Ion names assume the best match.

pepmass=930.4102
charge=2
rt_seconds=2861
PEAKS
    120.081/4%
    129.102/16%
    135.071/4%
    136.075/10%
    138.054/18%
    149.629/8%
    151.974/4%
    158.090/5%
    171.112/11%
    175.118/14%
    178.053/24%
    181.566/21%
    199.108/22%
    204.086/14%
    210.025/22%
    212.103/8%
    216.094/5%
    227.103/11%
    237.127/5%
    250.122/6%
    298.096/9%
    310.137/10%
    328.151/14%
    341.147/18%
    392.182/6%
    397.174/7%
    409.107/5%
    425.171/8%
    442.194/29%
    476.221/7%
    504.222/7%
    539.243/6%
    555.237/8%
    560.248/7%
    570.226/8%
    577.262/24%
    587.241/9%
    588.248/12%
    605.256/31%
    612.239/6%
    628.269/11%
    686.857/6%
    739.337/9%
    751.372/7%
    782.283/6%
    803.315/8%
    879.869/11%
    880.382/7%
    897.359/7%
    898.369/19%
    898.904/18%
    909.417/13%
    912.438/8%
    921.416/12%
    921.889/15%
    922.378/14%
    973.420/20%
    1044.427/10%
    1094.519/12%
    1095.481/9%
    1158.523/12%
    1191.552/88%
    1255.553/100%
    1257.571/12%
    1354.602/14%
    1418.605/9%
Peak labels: 136.075: immonium Y, 158.090: y1-NH3, 171.112: a2, 175.118: y1, 199.108: b2, 310.137: b3-H2O, 328.151: b3, 341.147: internal-PEN, 425.171: b4-NH3, 442.194: b4, 555.237: y4, 577.262: a5, 587.241: b5-H2O, 605.256: b5, 803.315: y6, 879.869: y15(2+), 909.417: y8-CH4SO, 921.889: parent-NH3(2+), 973.420: y8, 1158.523: b11, 1191.552: y11-CH4SO, 1255.553: y11, 1418.605: y12
Likeliest peptide: TPENYPNAGLTM[Oxidation]NYCR
Estimated confidence: 99%
Modifications: oxidation on M12
Elemental formula: C78H118N22O27S2
Backbone bonds with an ion: 10 of 15
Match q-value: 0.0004
Protein's organism: Homo sapiens
Measured neutral mass: 1858.806 Da

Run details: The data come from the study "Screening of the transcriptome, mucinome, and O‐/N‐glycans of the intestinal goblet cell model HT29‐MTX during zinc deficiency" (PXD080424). Sample organism: Homo sapiens. The digesting enzyme was trypsin. Tandem mass spectra were obtained on Orbitrap Eclipse by means of HCD fragmentation.